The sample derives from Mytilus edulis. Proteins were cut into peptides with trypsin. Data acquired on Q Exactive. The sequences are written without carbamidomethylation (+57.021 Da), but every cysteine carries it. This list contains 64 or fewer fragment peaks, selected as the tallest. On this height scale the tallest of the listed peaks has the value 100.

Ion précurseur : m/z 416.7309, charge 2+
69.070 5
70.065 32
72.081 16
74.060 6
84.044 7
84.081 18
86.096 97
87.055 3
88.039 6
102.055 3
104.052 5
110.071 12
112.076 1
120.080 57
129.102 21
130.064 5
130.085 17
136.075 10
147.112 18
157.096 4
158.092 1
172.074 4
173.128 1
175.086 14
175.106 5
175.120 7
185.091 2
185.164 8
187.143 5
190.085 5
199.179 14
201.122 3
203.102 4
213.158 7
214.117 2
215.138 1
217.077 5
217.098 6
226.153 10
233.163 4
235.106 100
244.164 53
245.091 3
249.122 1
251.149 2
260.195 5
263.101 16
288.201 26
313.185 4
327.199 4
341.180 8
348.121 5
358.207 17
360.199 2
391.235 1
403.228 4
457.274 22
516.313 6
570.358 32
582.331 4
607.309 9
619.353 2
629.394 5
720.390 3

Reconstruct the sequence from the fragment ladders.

With m/z 416.7309 and charge 2+, the precursor has a neutral mass of 831.447 Da.

y ladder, read from the C-terminal end, beginning with water plus a proton (19.018):
y1 147.112: +128.094 = K
y2 244.164: +97.052 = P
y3 358.207: +114.043 = N
y4 457.274: +99.067 = V
y5 570.358: +113.084 = L/I
From: last y ion; to: whole peptide (MH+); difference: 262.10 = perhaps D + F, or M + M (order unknown)

Result: <262.10>LVNPK, incomplete where a mass is shown. L = Leu or Ile.

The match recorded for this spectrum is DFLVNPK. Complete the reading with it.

262.10 = DF (calculated 262.095)
Calculated mass 831.449 Da; observed 831.447 Da.

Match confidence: 0.99
Annotated peaks:
| m/z | ion |
|---|---|
| 147.11 | y1 |
| 244.16 | y2 |
| 358.21 | y3 |
| 457.27 | y4 |
| 570.36 | y5 |
| 263.10 | b2 |
| 129.10 | y1-H2O |
| 130.09 | y1-NH3 |
| 226.15 | y2-H2O |
| 341.18 | y3-NH3 |
| 245.09 | b2-H2O |
| 88.04 | a1 |
| 235.11 | a2 |
| 185.16 | int(LV-CO) |
| 213.16 | int(LV) |
| 214.12 | int(VN) |
| 327.20 | int(LVN) |
| 70.07 | immonium P |
| 72.08 | immonium V |
| 84.08 | immonium K-NH3 |
| 86.10 | immonium L/I |
| 87.06 | immonium N |
| 120.08 | immonium F |